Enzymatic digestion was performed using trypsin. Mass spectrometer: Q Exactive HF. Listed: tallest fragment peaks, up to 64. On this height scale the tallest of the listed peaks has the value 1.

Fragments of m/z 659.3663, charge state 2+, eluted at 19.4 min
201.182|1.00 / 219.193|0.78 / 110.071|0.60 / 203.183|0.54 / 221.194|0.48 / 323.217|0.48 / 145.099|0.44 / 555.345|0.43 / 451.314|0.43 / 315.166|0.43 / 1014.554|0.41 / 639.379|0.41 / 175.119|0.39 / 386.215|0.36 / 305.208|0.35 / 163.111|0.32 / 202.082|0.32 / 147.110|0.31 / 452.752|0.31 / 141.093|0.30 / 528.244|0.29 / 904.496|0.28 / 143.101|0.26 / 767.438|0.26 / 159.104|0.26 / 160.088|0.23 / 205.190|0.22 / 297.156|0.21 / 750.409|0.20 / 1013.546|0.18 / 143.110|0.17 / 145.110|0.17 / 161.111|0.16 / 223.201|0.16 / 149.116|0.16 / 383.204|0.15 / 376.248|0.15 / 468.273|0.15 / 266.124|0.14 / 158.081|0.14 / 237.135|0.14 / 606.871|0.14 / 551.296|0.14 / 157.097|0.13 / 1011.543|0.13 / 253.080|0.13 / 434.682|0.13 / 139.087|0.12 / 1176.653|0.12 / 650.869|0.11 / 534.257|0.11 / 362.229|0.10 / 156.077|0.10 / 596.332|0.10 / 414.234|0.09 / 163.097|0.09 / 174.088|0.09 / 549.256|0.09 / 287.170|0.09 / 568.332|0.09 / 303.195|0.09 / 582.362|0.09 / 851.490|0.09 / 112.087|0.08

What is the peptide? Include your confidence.
NSIVHQGMK(itraq8) (0.99)

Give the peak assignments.
451.314: y1
582.362: y2
639.379: y3
767.438: y4
904.496: y5
452.752: y5^2+
202.082: b2
315.166: b3
414.234: b4
551.296: b5
750.409: y4-NH3
297.156: b3-H2O
174.088: a2
287.170: a3
110.071: imm(H)

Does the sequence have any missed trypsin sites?
None.

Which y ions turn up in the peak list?
y1, y2, y3, y4 and y5.

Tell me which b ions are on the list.
b2, b3, b4 and b5.